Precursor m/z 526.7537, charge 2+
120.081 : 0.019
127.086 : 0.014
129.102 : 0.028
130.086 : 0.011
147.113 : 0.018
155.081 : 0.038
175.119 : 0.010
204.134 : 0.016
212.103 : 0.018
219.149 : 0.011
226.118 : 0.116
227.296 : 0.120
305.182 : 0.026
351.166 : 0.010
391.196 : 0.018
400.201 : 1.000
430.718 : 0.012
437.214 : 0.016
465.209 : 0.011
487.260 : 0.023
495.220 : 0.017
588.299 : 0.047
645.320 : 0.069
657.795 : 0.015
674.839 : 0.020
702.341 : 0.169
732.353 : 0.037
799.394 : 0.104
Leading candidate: D[Dehydrated]GVPGGPGETGK
Match probability: 85%
Elemental formula: C44H69N13O17
Calculated mass: 1051.4934 Da
Precursor error: -0.6 ppm
Cleavages seen: 7 of 11
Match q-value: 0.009
Order not fixed by the main ion series: D1-V3, P7-E9
Assignments: 400.20 y9^2+; 702.34 y8; 226.12 a3; 799.39 y9; 645.32 y7; 588.30 y6; 155.08 int. PG; 129.10 y1-H2O; 305.18 y3; 212.10 int. PGG; 391.20 y9-H2O^2+; 147.11 y1; 495.22 int. PGGPGE; 437.21 a6; 204.13 y2; 127.09 int. PG-CO; 130.09 y1-NH3; 465.21 b6; 351.17 b4

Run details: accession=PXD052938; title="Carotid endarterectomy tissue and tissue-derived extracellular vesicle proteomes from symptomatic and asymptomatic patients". The sample was taken from Homo sapiens. Digestion was done with trypsin. Peptides were fragmented with HCD and the spectra were recorded on Orbitrap Exploris 480.